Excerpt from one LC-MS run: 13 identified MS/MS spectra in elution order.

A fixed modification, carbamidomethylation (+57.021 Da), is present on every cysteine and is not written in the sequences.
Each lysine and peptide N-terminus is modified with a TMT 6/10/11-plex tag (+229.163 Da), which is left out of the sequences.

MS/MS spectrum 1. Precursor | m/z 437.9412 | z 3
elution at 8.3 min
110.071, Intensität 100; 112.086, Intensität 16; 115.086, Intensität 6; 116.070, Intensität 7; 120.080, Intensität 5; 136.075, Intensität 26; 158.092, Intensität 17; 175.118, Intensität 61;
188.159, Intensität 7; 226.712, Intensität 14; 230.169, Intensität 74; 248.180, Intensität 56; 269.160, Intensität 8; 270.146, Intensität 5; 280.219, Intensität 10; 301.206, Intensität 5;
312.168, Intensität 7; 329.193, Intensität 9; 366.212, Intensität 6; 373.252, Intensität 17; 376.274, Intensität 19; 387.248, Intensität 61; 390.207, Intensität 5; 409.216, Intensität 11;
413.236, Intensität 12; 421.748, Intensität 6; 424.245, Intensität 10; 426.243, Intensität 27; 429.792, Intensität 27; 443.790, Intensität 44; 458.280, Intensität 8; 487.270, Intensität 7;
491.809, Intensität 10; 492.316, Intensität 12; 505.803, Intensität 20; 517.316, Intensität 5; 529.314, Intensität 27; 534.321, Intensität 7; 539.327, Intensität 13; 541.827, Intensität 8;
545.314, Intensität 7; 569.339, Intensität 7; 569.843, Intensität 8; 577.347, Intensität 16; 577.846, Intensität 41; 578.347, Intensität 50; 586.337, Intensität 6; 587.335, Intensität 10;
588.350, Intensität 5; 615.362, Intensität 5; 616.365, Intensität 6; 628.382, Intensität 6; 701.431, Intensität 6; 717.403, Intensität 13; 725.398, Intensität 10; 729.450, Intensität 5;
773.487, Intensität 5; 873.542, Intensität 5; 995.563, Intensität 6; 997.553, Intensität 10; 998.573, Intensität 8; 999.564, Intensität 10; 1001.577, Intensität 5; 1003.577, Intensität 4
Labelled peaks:
ion	m/z
y1	175.118
y3	329.193
y4	426.243
y5	539.327
b3	773.487
b3^2	387.248
b4^2	443.790
b5^2	492.316
y1-17	158.092
y3-17	312.168
y4-17	409.216
imm R-17	112.086
cleaved tag	230.169
What it could be:
  KGELPPGR: 0.99
Mods: only the fixed ones
Mass error: -4.4 ppm
Backbone bonds with an ion: 4 of 7

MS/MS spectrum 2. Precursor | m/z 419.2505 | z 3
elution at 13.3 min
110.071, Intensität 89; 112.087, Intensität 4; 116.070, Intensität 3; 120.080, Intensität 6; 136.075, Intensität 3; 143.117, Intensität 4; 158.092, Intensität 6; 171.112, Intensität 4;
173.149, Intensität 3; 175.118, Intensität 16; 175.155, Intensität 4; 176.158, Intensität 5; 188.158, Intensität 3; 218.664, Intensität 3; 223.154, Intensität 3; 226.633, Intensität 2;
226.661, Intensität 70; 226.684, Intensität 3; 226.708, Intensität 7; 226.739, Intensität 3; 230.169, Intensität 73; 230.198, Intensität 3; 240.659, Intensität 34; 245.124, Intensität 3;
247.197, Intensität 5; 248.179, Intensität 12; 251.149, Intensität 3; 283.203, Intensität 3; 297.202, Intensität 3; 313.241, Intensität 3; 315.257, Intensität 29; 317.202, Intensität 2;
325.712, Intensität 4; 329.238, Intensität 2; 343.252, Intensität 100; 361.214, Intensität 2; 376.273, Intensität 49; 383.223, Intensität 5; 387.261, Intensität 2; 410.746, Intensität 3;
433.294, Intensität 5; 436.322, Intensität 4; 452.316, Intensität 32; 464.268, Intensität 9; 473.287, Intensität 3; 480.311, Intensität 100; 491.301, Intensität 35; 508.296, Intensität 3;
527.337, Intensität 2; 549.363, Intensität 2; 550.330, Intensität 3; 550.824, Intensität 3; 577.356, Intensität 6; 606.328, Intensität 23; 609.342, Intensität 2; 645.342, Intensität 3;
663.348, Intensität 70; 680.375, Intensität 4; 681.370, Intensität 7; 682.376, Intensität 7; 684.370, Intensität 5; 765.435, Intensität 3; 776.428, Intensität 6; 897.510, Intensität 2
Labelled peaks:
ion	m/z
y1	376.273
y2	491.301
y3	606.328
y4	663.348
y5	776.428
b1	343.252
b2	480.311
b2^2	240.659
b3^2	297.202
b4^2	325.712
b5	765.435
b5^2	383.223
y2-18	473.287
y4-18	645.342
a1	315.257
a2	452.316
LG-28 internal	143.117
LG internal	171.112
HL-28 internal	223.154
HL internal	251.149
imm H	110.071
cleaved tag	230.169
What it could be:
  LHLGDDK: 0.99
Mods: only the fixed ones
Mass error: -3.3 ppm
Backbone bonds with an ion: 6 of 6

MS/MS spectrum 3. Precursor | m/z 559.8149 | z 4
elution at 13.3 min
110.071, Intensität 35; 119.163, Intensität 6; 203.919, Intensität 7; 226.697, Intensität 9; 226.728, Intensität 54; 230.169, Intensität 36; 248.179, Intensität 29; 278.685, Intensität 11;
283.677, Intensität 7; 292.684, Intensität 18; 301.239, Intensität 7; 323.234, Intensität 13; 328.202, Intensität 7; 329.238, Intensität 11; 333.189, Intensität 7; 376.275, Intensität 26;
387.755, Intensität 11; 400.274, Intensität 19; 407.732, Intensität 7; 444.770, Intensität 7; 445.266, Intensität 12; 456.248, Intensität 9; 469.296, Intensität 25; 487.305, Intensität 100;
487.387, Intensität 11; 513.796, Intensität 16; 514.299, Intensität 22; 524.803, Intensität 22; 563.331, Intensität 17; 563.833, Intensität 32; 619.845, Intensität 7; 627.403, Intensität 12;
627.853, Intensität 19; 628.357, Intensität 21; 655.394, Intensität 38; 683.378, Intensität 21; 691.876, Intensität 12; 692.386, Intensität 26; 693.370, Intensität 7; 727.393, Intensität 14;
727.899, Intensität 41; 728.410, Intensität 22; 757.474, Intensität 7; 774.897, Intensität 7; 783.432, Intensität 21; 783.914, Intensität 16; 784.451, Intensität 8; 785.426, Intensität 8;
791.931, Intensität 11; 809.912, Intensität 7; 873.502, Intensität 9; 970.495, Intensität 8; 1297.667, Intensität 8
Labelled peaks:
ion	m/z
y1	376.275
y3^2	323.234
y4^2	387.755
y5^2	445.266
y6^2	513.796
y7^2	563.331
y8^2	627.853
y9^2	691.876
y10^2	727.393
b1	329.238
b2	400.274
b3	487.305
b5	655.394
y4-17	757.474
b3-18	469.296
a1	301.239
a5	627.403
imm H	110.071
cleaved tag	230.169
y8^2+i	628.357
What it could be:
  VASPAQAQEVHDELRK: 0.99
Mods: only the fixed ones
Mass error: -3.2 ppm
Backbone bonds with an ion: 13 of 15
Protein match: Triosephosphate isomerase, cytosolic (CTIMC, P48491)

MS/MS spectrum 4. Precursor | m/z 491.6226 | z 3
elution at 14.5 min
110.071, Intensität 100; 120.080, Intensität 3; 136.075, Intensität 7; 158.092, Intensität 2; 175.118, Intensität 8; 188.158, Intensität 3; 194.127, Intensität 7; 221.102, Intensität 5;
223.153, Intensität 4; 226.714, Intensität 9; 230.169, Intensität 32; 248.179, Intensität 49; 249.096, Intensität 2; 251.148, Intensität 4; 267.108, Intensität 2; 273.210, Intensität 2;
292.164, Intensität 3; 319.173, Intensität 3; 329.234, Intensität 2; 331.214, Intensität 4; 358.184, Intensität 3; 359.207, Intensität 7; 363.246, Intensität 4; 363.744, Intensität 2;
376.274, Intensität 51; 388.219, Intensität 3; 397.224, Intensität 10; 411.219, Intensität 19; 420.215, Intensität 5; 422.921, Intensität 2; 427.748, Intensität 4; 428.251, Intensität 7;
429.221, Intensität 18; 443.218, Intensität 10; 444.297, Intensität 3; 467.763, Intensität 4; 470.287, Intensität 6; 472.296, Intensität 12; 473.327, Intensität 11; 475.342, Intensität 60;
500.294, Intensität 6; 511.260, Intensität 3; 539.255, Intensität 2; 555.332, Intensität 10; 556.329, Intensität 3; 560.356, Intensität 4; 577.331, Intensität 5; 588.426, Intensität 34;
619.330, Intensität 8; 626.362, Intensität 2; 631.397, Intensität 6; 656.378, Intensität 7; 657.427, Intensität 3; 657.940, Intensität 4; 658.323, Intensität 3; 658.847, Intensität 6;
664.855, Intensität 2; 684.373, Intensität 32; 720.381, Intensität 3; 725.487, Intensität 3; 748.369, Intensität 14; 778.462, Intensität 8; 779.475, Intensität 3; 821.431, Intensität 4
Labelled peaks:
ion	m/z
y1	376.274
y2	475.342
y3	588.426
y4	725.487
y4^2	363.246
b1	359.207
b2	472.296
b3	619.330
b4	748.369
b5^2	443.218
b3-64	555.332
b4-64	684.373
b5-64	821.431
a1	331.214
a2	444.297
a4	720.381
parent-64^3	470.287
HL-28 internal	223.153
EH-18 internal	249.096
HL internal	251.148
EH internal	267.108
imm H	110.071
cleaved tag	230.169
y4^2+i	363.744
b3-64+i	556.329
What it could be:
  ELM[Oxidation]EHLVK: 0.99
Mods: oxidation on M3
Mass error: -1.0 ppm
Backbone bonds with an ion: 7 of 7

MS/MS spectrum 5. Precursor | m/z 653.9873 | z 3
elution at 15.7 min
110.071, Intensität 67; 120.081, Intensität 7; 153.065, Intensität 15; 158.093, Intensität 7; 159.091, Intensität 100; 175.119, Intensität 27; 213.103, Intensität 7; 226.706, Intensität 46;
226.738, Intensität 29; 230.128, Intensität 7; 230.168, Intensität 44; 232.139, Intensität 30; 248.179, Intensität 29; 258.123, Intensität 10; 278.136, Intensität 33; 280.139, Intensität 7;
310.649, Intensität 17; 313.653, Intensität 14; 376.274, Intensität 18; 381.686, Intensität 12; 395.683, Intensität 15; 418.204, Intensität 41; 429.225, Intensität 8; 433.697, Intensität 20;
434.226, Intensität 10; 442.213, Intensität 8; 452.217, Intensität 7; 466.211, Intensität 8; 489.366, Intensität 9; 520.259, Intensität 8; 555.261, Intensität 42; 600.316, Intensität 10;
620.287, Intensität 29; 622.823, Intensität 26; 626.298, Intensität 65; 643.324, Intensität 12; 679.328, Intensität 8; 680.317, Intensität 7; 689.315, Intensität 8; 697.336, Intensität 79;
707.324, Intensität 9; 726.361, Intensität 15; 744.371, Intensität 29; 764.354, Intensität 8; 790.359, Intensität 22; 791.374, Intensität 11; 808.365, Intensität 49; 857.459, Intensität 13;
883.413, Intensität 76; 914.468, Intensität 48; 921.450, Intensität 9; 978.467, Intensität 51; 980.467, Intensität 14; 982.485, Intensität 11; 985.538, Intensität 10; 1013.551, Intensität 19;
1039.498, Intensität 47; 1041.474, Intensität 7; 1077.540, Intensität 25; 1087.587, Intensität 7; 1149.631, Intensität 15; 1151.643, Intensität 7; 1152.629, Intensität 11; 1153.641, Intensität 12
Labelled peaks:
ion	m/z
y1	175.119
y2	232.139
y4	418.204
y5	555.261
y5^2	278.136
y6	626.298
y6^2	313.653
y7	697.336
y8	883.413
y8^2	442.213
y9	982.485
y10	1039.498
y10^2	520.259
b2	434.226
b4	620.287
b5	707.324
b6	808.365
b7	921.450
b8	978.467
b9	1077.540
y1-17	158.093
y7-18	679.328
y7-17	680.317
y8-17^2	433.697
b5-64	643.324
b5-18	689.315
b6-64	744.371
b6-18	790.359
b7-64	857.459
b8-64	914.468
b9-64	1013.551
b14-18^2	791.374
parent^2	980.467
WA-28 internal	230.128
WA internal	258.123
AAH internal	280.139
WAAH internal	466.211
imm H	110.071
imm W	159.091
cleaved tag	230.168
What it could be:
  GM[Oxidation]EGSTLGVWAAHGEGR: 0.99
Mods: oxidation on M2
Mass error: -3.6 ppm
Backbone bonds with an ion: 13 of 16

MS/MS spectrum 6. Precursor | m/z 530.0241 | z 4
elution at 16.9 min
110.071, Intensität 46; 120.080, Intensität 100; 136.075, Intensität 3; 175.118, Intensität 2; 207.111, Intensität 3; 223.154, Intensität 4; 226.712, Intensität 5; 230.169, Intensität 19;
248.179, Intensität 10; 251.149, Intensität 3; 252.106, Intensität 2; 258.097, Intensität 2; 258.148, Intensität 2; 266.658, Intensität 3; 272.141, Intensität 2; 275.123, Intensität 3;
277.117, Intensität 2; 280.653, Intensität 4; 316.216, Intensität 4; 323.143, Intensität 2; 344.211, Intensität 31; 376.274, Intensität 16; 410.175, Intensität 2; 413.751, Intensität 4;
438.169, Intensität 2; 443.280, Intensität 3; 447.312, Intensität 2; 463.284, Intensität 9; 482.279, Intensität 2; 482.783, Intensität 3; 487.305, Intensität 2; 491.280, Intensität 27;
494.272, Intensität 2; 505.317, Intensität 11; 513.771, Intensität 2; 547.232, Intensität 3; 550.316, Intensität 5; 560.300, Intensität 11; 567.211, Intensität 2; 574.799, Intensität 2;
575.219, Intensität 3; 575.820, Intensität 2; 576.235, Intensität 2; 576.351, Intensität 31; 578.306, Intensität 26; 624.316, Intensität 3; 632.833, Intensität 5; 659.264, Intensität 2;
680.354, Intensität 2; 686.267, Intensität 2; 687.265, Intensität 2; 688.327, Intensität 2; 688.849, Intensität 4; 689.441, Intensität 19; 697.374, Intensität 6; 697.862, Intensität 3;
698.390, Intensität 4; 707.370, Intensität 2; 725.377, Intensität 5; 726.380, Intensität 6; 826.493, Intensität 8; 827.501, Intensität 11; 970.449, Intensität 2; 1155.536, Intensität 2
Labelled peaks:
ion	m/z
y1	376.274
y2	505.317
y3	576.351
y4	689.441
y5	826.493
y5^2	413.751
y6^2	482.279
b1	344.211
b2	491.280
b3	578.306
b4	725.377
y2-18	487.305
b3-18	560.300
b4-18	707.370
a1	316.216
a2	463.284
a3	550.316
a4	697.374
HI-28 internal	223.154
HI internal	251.149
NH internal	252.106
HH internal	275.123
FE internal	277.117
ANH internal	323.143
DANH internal	438.169
imm H	110.071
imm F	120.080
cleaved tag	230.169
a4+i	698.390
What it could be:
  NFSFEDANHHIAEK: 0.99
Mods: only the fixed ones
Mass error: -3.3 ppm
Backbone bonds with an ion: 10 of 13
Protein match: NADH dehydrogenase [ubiquinone] 1 alpha subcomplex subunit 9, mitochondrial (At2g20360, Q9SK66)

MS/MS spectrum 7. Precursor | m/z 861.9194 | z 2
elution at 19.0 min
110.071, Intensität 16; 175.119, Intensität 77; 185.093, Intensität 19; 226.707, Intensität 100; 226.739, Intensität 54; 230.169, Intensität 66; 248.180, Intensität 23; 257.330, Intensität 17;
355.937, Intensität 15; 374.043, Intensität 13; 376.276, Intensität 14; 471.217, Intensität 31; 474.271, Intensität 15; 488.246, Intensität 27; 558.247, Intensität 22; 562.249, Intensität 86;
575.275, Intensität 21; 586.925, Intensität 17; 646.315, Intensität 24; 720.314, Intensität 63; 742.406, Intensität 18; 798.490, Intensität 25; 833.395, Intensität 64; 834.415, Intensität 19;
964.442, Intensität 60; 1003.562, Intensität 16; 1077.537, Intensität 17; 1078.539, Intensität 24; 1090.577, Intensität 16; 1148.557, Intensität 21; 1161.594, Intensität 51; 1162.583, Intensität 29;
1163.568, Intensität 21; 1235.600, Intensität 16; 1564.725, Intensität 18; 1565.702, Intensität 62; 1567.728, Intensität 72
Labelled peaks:
ion	m/z
y1	175.119
y4	488.246
y5	575.275
y6	646.315
y10	1090.577
y11	1161.594
b3	562.249
b5	720.314
b6	833.395
b7	964.442
b8	1077.537
b9	1148.557
b10	1235.600
y4-17	471.217
y5-17	558.247
SP internal	185.093
cleaved tag	230.169
y11+i	1162.583
y11+2i	1163.568
What it could be:
  GCDASIMIASPSER: 0.99
Mods: only the fixed ones
Mass error: -2.1 ppm
Backbone bonds with an ion: 9 of 13
Protein match: Peroxidase 45 (PER45, Q96522)

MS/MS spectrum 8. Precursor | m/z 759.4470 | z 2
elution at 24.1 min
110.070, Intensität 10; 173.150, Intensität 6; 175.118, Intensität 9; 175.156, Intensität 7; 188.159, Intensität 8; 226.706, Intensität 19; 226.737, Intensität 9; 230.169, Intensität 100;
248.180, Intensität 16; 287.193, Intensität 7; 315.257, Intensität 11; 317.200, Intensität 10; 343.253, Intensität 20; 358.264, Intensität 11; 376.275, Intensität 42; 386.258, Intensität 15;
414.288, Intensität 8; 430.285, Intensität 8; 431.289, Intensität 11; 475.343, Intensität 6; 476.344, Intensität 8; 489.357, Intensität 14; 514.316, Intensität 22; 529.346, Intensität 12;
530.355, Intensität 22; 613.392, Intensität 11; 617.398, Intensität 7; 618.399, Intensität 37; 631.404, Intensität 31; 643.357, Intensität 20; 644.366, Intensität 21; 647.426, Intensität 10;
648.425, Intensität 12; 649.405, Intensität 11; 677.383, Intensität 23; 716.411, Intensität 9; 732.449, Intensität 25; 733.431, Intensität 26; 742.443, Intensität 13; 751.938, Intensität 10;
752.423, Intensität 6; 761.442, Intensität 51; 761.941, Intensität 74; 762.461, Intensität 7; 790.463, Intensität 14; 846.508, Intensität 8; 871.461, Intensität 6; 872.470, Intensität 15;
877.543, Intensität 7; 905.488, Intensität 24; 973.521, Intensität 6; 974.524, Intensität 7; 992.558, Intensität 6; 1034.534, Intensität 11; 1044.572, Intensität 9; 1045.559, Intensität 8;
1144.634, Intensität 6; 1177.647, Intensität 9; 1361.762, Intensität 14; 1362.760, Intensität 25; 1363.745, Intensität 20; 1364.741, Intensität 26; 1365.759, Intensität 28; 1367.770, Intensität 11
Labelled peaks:
ion	m/z
y1	376.275
y2	475.343
y4	647.426
y5	762.461
b1	343.253
b2	414.288
b4	643.357
b6	871.461
y1-18	358.264
y3-17	529.346
a1	315.257
cleaved tag	230.169
What it could be:
  LANDIDTAVK: 0.90
Mods: only the fixed ones
Mass error: -4.7 ppm
Backbone bonds with an ion: 7 of 9

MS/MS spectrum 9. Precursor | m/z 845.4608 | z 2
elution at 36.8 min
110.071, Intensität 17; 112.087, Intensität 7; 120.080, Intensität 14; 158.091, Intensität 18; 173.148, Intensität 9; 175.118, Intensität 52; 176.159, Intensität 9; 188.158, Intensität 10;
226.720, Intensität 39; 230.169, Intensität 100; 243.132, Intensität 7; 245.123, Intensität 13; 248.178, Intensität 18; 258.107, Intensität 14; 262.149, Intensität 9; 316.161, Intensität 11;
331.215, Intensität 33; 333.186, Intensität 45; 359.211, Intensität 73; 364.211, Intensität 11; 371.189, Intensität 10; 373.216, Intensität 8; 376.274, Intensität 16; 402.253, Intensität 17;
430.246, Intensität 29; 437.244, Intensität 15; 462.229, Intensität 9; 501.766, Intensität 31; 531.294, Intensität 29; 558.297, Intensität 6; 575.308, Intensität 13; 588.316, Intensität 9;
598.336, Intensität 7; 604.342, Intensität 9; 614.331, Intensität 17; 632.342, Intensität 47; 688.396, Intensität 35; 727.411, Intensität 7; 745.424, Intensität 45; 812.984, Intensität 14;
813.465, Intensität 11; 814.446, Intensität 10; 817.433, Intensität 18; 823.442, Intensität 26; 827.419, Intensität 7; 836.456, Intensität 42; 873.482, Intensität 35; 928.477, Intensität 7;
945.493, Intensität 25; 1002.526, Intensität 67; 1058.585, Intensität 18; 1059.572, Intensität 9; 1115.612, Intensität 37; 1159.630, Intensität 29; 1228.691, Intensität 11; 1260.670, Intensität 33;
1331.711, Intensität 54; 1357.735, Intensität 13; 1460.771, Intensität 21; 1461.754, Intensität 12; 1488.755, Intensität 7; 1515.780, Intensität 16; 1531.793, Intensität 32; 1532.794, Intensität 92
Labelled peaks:
ion	m/z
y1	175.118
y2	262.149
y3	333.186
y4	462.229
y5	575.308
y6	688.396
y7	817.433
y8	945.493
y9	1058.585
y10	1159.630
y11	1260.670
y12	1331.711
b1	359.211
b2	430.246
b3	531.294
b4	632.342
b5	745.424
b6	873.482
b7	1002.526
b8	1115.612
b9	1228.691
b10	1357.735
y1-17	158.091
y2-17	245.123
y3-17	316.161
y8-17	928.477
b4-18	614.331
b5-18	727.411
a1	331.215
a2	402.253
a4	604.342
parent-18^2	836.456
EL internal	243.132
QE internal	258.107
LQE internal	371.189
imm R-17	112.087
cleaved tag	230.169
y9+i	1059.572
What it could be:
  EATTLQELLEASR: 0.99
Mods: only the fixed ones
Mass error: -4.6 ppm
Backbone bonds with an ion: 12 of 12

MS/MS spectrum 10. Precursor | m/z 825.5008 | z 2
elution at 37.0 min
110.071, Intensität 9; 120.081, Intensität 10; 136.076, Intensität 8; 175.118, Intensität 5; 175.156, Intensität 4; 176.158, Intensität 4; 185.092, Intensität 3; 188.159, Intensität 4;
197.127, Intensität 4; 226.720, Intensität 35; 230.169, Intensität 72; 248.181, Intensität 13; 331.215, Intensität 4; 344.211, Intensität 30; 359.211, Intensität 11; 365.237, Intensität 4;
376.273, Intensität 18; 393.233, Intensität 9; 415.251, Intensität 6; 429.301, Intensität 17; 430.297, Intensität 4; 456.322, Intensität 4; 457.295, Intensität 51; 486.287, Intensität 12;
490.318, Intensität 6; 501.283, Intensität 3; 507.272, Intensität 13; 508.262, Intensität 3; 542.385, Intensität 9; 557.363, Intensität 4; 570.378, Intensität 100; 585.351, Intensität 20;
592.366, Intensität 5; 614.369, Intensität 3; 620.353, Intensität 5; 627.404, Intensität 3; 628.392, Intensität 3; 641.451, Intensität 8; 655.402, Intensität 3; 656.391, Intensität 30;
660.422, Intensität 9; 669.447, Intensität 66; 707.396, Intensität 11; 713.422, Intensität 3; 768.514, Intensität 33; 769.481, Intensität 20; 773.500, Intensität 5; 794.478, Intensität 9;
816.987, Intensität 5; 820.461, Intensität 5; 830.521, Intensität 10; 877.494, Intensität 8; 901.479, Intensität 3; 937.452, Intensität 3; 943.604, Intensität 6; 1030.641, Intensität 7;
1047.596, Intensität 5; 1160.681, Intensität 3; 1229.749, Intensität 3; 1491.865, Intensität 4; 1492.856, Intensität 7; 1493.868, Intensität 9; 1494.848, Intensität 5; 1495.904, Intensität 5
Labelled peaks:
ion	m/z
y1	376.273
y2	490.318
y4	660.422
y5	773.500
y6	830.521
y7	943.604
y8	1030.641
b1	393.233
b2	507.272
b3	620.353
b4	707.396
b5	820.461
b6	877.494
b8	1047.596
b9	1160.681
a1	365.237
a3	592.366
parent-17^2	816.987
imm Y	136.076
cleaved tag	230.169
What it could be:
  YNLSLGLGLNK: 0.99
Mods: only the fixed ones
Mass error: -2.9 ppm
Backbone bonds with an ion: 10 of 10

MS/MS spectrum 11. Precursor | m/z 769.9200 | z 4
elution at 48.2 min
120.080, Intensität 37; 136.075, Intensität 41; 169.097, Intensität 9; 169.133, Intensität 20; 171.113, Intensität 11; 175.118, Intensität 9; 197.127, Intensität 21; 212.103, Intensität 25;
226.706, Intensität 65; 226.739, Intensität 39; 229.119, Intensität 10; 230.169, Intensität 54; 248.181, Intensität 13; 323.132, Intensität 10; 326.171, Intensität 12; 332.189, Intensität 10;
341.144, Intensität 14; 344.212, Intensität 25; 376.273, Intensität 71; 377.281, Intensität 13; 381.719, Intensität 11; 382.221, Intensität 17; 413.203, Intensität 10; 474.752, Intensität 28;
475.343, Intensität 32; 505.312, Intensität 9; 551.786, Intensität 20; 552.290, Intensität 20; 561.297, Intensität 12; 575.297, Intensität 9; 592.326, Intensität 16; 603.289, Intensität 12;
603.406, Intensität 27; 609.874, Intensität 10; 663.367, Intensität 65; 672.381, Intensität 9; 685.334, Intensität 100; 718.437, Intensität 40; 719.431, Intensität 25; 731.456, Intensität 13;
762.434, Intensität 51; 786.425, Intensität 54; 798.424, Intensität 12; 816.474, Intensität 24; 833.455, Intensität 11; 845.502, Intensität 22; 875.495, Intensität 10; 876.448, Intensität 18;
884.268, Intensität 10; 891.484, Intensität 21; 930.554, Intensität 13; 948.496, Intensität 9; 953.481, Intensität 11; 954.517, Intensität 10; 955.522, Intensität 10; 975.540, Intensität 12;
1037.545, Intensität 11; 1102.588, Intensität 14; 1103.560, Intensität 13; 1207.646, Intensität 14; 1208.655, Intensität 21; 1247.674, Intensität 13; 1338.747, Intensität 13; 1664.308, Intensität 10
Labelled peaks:
ion	m/z
y1	376.273
y2	475.343
y3	603.406
y4	731.456
y5	845.502
y21^2	1207.646
b4	592.326
b5	663.367
b6	762.434
b7	891.484
b8	948.496
b10-18	1102.588
PVE internal	326.171
PVES internal	413.203
imm F	120.080
cleaved tag	230.169
y1+i	377.281
What it could be:
  GASFAVEGATLLGAPVESMTLNQQVK: 0.90
Mods: only the fixed ones
Mass error: -5.6 ppm
Backbone bonds with an ion: 10 of 25

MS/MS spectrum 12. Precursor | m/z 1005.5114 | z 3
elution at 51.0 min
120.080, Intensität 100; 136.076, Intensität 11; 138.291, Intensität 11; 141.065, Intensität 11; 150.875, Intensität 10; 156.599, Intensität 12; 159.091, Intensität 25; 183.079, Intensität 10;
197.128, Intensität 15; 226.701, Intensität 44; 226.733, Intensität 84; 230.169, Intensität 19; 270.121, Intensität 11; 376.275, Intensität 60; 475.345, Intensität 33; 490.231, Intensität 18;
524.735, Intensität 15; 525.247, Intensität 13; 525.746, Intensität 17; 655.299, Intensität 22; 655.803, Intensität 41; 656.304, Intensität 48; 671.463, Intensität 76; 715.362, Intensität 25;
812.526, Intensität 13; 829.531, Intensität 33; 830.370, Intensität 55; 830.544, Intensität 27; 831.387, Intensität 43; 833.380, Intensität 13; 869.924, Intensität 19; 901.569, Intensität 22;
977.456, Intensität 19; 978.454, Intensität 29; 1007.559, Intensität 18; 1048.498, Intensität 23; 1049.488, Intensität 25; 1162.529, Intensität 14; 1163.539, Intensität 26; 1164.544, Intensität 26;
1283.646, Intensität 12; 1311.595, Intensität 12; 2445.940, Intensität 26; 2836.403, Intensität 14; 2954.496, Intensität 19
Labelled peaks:
ion	m/z
y1	376.275
y2	475.345
y4	671.463
y6	829.531
b5	715.362
b6	830.370
b7	977.456
b8	1048.498
b9	1162.529
y6-17	812.526
imm F	120.080
imm Y	136.076
imm W	159.091
cleaved tag	230.169
y6+i	830.544
b6+i	831.387
b8+i	1049.488
What it could be:
  DANNADFANFLQWYSQAGTPVVK: 0.90
Mods: only the fixed ones
Mass error: -7.2 ppm
Backbone bonds with an ion: 9 of 22

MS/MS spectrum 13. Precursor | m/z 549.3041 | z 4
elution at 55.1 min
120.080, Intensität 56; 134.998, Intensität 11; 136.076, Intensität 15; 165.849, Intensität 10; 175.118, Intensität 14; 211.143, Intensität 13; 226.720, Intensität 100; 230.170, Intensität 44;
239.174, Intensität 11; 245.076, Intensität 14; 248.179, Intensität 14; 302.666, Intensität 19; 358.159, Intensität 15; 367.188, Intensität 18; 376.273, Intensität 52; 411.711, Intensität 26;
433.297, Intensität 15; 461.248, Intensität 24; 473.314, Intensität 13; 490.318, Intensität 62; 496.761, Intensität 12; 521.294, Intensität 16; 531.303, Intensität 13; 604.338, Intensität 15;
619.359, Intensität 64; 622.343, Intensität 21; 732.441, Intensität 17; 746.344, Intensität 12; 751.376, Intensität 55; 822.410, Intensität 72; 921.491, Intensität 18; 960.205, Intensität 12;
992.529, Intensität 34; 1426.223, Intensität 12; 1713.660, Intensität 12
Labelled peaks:
ion	m/z
y1	376.273
y2	490.318
y3	619.359
y4	732.441
b3	521.294
b4	622.343
b5	751.376
b6	822.410
b7	921.491
b8	992.529
b4-18	604.338
DE internal	245.076
IDE internal	358.159
imm F	120.080
cleaved tag	230.170
What it could be:
  GSFTEAVALIDEIENK: 0.99
Mods: only the fixed ones
Mass error: -2.8 ppm
Backbone bonds with an ion: 10 of 15

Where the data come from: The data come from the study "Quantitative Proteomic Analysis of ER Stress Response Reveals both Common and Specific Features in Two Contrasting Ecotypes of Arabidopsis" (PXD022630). Derived from Arabidopsis thaliana. The proteins underwent trypsin digestion. Fragmentation by HCD; spectra measured on Q Exactive.